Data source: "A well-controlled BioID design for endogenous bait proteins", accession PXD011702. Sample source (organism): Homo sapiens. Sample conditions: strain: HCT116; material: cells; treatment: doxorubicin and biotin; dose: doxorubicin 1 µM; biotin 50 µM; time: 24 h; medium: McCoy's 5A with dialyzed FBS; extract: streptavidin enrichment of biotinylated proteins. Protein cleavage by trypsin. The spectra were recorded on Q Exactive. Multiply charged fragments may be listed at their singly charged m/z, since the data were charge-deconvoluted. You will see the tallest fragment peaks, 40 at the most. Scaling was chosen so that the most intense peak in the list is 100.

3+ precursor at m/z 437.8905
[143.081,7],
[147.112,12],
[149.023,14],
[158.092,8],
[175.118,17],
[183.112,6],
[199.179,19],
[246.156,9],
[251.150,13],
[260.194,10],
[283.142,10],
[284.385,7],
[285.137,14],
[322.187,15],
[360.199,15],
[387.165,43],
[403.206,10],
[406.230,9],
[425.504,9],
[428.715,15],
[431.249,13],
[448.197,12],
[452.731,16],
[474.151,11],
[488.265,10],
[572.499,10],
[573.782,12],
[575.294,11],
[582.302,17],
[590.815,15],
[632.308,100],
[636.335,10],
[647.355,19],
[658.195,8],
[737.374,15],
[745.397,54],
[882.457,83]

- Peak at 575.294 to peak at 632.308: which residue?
  Gap of 57.014 observed, consistent with residue mass 57.021 for glycine (G).

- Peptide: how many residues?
  Peptide length = 12 residues.

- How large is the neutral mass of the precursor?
  1310.650 Da = 3 × (m/z − 1.00728).

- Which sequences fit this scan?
  - MNALHLGSQANR	very high

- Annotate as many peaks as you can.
  y1: 175.118
y3: 360.199
y4: 488.265
y5: 575.294
y6: 632.308
y7: 745.397
y8: 882.457
y11++: 590.815
b7: 737.374
y1-NH3: 158.092
y11-NH3++: 582.302
int LH: 251.150
int ALH: 322.187

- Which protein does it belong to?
  Glucose-6-phosphate 1-dehydrogenase (G6PD, P11413), residues 125 to 136.

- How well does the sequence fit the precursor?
  The calculated m/z comes out at 437.8911, for an error of -1.3 ppm.

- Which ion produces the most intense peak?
  Identity of m/z 632.308: y6 - the last 6 residues (GSQANR), charge 1+.

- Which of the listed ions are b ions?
  b7.